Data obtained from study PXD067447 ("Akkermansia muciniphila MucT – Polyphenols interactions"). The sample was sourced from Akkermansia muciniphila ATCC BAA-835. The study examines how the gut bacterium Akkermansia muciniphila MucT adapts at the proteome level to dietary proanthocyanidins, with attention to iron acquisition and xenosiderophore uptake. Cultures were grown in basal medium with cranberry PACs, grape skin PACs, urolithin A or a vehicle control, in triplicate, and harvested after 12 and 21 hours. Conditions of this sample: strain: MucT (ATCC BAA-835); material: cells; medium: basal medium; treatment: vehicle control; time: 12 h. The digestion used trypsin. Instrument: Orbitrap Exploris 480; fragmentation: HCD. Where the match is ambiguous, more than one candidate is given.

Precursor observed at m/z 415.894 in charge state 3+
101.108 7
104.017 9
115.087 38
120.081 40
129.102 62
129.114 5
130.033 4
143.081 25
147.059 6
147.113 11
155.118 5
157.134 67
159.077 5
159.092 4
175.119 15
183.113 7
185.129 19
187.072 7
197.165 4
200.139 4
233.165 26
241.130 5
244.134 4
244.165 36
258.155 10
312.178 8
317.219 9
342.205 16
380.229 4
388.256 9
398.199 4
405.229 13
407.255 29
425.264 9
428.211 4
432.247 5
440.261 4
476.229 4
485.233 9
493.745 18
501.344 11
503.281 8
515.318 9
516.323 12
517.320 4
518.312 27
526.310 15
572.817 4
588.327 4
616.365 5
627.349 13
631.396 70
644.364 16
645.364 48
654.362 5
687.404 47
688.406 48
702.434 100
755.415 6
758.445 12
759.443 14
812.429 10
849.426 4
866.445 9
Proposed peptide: TGEDKVIAAVDK (0.90)
Modifications: none | Matched intensity: 10% | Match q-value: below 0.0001 | Measured neutral mass: 1244.660 Da
Assignments: {"immonium K": 101.108, "y1-H2O": 129.102, "y1": 147.113, "b2": 159.077, "y2-H2O": 244.134, "y4": 432.247, "y5": 503.281, "y11 2+": 572.817, "y6": 616.365}
Likely co-fragmented peptide: AAGEIAGLK/2 at m/z 415.24, with b2 143.081, y3 317.219, y4 388.256, y5 501.344, y7 687.404, y8 758.445